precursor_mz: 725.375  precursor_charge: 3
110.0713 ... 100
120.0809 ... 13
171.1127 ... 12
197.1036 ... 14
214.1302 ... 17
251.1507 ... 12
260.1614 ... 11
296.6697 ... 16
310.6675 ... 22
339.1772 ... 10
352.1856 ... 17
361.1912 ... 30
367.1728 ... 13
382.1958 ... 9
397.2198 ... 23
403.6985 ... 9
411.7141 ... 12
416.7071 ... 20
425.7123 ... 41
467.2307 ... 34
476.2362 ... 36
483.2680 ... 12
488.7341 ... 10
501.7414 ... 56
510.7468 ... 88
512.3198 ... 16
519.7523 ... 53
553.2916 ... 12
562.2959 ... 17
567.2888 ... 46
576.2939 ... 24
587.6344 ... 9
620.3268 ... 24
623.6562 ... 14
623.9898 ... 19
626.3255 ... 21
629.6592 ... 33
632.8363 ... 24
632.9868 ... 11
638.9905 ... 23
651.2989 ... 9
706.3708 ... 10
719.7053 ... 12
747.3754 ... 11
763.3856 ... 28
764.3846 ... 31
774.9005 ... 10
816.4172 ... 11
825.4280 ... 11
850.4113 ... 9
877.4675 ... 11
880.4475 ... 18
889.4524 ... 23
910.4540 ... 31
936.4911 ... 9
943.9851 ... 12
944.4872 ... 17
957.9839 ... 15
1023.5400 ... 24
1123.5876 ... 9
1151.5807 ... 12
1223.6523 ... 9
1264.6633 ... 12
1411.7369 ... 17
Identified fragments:
260.16,y(3) +LGA
397.22,y(4) +H
626.33,y(6) +TQ
763.39,y(7) +H
382.20,y(7)^2+
910.45,y(8) +F
1023.54,y(9) +L
1223.65,y(11) +SI
214.13,b(2) +GR
483.27,b(5) +PAT
620.33,b(6) +H
310.67,b(6)^2+
361.19,b(7)^2+ +T
850.41,b(8) +E
425.71,b(8)^2+
476.24,b(9)^2+ +T
519.75,b(10)^2+ +S
1151.58,b(11) +I
576.29,b(11)^2+
1264.66,b(12) +L
632.84,b(12)^2+
1411.74,b(13) +F
706.37,b(13)^2+
774.90,b(14)^2+ +H
825.43,b(15)^2+ +T
889.45,b(16)^2+ +Q
957.98,b(17)^2+ +H
197.10,b(2)-NH3
352.19,b(7)-H2O^2+
416.71,b(8)-H2O^2+
467.23,b(9)-H2O^2+
510.75,b(10)-H2O^2+
567.29,b(11)-H2O^2+
816.42,b(15)-H2O^2+
880.45,b(16)-H2O^2+
1123.59,a(11)
719.71,precursor-NH3^3+
171.11,LG internal
251.15,HL internal
367.17,HTQ internal
110.07,immonium H
120.08,immonium F
Peptide candidates:
* GRPATHTETSILFHTQHLGA	very strong, 99%
PTMs: none
Formula: C95H148N30O29
Calculated mass: 2173.1028 Da
Share of listed intensity explained: 73%
Bond coverage: 14 of 19
Neutral mass: 2173.103 Da
Termini: one end was not made by the enzyme

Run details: Proteolytic enzyme: trypsin. Precursors were fragmented using HCD; instrument: Orbitrap Exploris 480.